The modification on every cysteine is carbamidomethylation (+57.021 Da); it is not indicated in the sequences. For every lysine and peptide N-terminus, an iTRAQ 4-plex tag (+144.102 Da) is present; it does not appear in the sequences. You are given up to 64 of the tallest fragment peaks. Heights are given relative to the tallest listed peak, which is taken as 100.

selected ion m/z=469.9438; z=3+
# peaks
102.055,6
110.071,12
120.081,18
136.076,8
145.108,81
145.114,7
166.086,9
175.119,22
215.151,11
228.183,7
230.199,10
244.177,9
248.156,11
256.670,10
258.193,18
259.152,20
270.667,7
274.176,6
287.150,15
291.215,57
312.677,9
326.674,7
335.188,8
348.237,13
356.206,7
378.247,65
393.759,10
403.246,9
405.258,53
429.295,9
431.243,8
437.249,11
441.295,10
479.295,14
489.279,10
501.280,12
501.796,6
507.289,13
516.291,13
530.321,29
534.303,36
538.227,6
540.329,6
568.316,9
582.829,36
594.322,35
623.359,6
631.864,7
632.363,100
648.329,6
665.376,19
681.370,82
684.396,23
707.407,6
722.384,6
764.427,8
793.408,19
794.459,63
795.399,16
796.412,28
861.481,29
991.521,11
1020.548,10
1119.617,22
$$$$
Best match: VFRPGLSESK
How sure: 99%
Mods: only the fixed ones
Theoretical neutral mass: 1406.8125 Da
Bonds covered: 8 of 9
Protein match: Heat shock 70 kDa protein 13 (Hspa13, Q8BM72)
Protein positions: 344-353
Taxon: Mus musculus
Residues the ladder does not order: F2-R3
Peak annotations: 291.215: y1; 378.247: y2; 507.289: y3; 594.322: y4; 707.407: y5; 764.427: y6; 861.481: y7; 431.243: y7(2+); 582.829: y9(2+); 244.177: b1; 274.176: b3(2+); 489.279: y3-H2O; 530.321: b3-NH3; 684.396: b5-NH3; 102.055: imm. E; 120.081: imm. F; 145.108: cleaved tag

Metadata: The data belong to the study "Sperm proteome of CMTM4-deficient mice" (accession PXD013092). The origin of the sample is Mus musculus. Sample conditions: material: sperm; itraq mix: Cmtm4 knockout and wild type. The digestion used trypsin. Instrument | Q Exactive.